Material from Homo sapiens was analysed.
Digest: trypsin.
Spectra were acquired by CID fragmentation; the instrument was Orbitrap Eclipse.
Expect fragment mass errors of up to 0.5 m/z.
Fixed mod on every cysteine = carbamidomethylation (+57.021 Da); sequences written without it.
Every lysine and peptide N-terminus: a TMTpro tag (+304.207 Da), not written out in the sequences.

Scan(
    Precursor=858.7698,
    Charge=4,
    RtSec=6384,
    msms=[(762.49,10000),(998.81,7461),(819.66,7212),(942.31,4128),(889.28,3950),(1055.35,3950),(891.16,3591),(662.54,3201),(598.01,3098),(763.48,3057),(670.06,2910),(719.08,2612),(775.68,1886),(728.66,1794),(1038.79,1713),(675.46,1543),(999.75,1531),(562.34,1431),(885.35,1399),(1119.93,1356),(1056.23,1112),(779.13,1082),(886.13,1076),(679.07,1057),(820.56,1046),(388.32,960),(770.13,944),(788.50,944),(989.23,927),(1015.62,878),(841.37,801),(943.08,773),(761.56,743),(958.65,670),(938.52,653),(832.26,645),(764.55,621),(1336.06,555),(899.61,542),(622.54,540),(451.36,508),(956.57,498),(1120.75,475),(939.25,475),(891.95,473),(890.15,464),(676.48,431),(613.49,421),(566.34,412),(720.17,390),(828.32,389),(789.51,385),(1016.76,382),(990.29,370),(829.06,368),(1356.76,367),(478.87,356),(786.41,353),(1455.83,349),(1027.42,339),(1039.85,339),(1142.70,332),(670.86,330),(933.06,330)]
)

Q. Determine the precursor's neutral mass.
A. The calculation (m/z − 1.00728) × 4 returns 3431.050 Da.

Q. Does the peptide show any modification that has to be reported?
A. None.

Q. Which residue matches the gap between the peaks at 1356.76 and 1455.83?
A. The spacing comes out at 99.07. That corresponds to valine (V), residue mass 99.07.

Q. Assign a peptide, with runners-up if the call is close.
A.
1. APDVVIGADTIVTVGGLILEKPVDK	secure, 99%

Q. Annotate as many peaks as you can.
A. 762.49 (y4), 998.81 (b18++), 819.66 (b14-H2O++), 942.31 (b17++), 889.28 (y11++), 1055.35 (b19++), 662.54 (y6++), 598.01 (y5++), 763.48 (y4 13C), 719.08 (y7++), 775.68 (y8++), 728.66 (b12++), 1038.79 (y14++), 885.35 (b16++), 1119.93 (b20++), 779.13 (b13++), 679.07 (b11++), 770.13 (b13-H2O++), 989.23 (y13++), 832.26 (y9++), 1336.06 (b21++), 899.61 (b6), 451.36 (y1), 956.57 (b7), 566.34 (y2), 1356.76 (b11), 786.41 (b5), 1455.83 (b12), 1027.42 (b8), 1142.70 (b9), 933.06 (b17-H2O++)